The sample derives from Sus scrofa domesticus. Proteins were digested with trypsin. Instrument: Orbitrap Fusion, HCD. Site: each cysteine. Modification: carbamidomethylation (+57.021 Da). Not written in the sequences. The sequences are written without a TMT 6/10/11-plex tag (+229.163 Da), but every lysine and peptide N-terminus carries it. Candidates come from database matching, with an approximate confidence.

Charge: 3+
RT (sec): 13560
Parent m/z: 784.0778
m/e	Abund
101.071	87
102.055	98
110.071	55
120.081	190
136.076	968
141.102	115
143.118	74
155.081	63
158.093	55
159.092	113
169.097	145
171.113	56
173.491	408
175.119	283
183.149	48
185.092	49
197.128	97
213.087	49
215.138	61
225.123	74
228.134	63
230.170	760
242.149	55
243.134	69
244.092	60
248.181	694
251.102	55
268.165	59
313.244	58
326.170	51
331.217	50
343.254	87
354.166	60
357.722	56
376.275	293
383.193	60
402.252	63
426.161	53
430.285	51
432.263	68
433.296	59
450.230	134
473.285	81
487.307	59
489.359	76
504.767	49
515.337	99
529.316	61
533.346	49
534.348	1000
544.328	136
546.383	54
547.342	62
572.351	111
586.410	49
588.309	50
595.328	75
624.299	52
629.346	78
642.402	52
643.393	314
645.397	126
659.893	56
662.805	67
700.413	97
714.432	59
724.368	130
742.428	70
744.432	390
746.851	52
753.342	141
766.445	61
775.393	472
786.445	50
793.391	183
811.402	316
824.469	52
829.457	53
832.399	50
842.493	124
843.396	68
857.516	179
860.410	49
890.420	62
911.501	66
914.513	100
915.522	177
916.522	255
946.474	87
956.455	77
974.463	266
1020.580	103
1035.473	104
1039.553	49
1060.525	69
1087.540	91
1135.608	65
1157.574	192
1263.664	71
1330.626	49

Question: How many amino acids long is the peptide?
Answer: 19 residues.

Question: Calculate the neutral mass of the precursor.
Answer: Taking the proton mass 1.00728 off the m/z and then multiplying by 3 gives 2349.212 Da.

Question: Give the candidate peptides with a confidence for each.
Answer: TTYESYLGADYITAVANLR - 0.99

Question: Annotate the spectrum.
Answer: 102.055: Imm-E | 136.076: Imm-Y | 158.093: y1-NH3 | 175.119: y1 | 230.170: cleaved tag | 242.149: int LGA | 244.092: int GAD | 331.217: b1 | 432.263: b2 | 473.285: y4 | 572.351: y5 | 595.328: b3 | 643.393: y6 | 724.368: b4 | 744.432: y7 | 793.391: b5-H2O | 811.402: b5 | 857.516: y8 | 946.474: a6 | 956.455: b6-H2O | 974.463: b6 | 1020.580: y9 | 1087.540: b7 | 1135.608: y10 | 1263.664: y12 | 1330.626: b10

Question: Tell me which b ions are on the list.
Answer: b1, b2, b3, b4, b5, b6, b7 and b10.